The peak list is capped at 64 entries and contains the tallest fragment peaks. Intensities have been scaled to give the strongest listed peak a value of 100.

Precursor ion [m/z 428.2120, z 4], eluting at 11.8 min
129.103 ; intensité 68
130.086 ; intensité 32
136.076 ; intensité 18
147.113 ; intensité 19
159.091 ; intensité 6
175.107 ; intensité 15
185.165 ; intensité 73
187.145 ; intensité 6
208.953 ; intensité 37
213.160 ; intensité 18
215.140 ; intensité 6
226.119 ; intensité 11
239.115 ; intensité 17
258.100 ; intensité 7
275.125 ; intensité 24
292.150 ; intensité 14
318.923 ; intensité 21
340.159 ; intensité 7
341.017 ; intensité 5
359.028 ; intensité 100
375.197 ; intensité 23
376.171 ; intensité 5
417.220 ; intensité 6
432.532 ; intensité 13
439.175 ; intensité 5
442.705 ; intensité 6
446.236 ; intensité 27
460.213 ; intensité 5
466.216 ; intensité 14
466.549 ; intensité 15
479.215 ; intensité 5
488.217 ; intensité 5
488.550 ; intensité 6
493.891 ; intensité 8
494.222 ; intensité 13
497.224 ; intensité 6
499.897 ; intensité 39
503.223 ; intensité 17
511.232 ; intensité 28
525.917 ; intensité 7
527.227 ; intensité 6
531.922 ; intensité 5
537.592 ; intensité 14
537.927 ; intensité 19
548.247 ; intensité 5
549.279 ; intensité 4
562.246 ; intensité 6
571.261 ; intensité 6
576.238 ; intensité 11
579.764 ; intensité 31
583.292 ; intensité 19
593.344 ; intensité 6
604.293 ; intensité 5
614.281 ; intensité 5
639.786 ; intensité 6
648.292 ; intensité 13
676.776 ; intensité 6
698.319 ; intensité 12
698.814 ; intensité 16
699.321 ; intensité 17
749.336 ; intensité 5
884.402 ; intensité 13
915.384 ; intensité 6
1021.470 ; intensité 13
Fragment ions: 129.103 [y1-H2O] | 130.086 [y1-NH3] | 147.113 [y1] | 159.091 [immonium W] | 185.165 [a2] | 187.145 [int LT-CO] | 213.160 [b2] | 215.140 [int LT] | 239.115 [int TH] | 275.125 [int HH] | 292.150 [y6++] | 340.159 [int TTH] | 375.197 [y4] | 376.171 [int THH] | 432.532 [y11+++] | 439.175 [int HWD] | 442.705 [y8++] | 446.236 [y5] | 466.216 [y12+++] | 466.549 [y12+++ iso1] | 499.897 [y13+++] | 511.232 [y9++] | 537.592 [y14+++] | 537.927 [y14+++ iso1] | 579.764 [y10++] | 583.292 [y6] | 639.786 [y11-NH3++] | 648.292 [y11++] | 698.319 [y7] | 698.814 [y12++] | 699.321 [y12++ iso1] | 749.336 [y13++] | 884.402 [y8] | 1021.470 [y9]
Call: VLTTHHHWDHAGGNK
How sure: 0.99
Close rivals: nothing close
Modified residues: none
Molecular formula: C75H108N26O21
Calculated monoisotopic mass: 1708.8182 Da
Mass error: +0.4 ppm
Observed mass: 1708.819 Da
Stretches of unproven order: G12-N14

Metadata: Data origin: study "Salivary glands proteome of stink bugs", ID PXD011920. Conditions of this sample: material: salivary glands (mature females); extract: soluble protein, trypsin digest. Proteins were digested with trypsin. The instrument was Q Exactive Plus.